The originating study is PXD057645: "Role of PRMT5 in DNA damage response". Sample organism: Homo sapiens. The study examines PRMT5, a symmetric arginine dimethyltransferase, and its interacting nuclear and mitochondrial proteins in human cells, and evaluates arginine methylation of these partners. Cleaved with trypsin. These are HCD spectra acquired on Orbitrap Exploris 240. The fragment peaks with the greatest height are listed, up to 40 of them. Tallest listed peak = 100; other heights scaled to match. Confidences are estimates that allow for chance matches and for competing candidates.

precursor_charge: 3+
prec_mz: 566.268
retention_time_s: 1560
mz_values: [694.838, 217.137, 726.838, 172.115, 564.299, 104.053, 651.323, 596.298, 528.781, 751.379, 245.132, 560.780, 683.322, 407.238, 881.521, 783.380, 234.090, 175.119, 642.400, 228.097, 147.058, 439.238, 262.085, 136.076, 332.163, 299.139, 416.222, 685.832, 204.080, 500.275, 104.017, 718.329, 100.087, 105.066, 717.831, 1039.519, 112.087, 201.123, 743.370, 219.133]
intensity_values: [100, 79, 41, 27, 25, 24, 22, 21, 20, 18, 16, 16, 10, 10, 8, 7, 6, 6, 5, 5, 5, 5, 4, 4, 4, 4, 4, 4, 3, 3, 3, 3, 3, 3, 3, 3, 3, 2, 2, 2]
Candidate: MLSC[+71.0371]AGADRLQTGM[+15.9949]R, 90%
Mods: propionamide on C4 and oxidation on M14
Calculated monoisotopic mass: 1695.7855 Da
Bonds covered: 7 of 14
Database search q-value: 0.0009
Residues whose order the peaks leave open: G6-D8, R9-M14
Explained peaks:
  175.12 y1+
  439.24 y7++
  560.78 y10++
  596.30 y11++
  683.32 y12++
  726.84 y13++
  783.38 y14++
  245.13 b2+
  332.16 b3+
  416.22 y4-CH4SO+
  407.24 y7-CH4SO++
  528.78 y10-CH4SO++
  564.30 y11-CH4SO++
  651.32 y12-CH4SO++
  694.84 y13-CH4SO++
  717.83 y13-H2O++
  718.33 y13-NH3++
  751.38 y14-CH4SO++
  217.14 a2+
  201.12 internal-LS
  234.09 internal-SC[+71.0371]-CO
  262.09 internal-SC[+71.0371]
  104.05 imm. M
  112.09 imm. R-NH3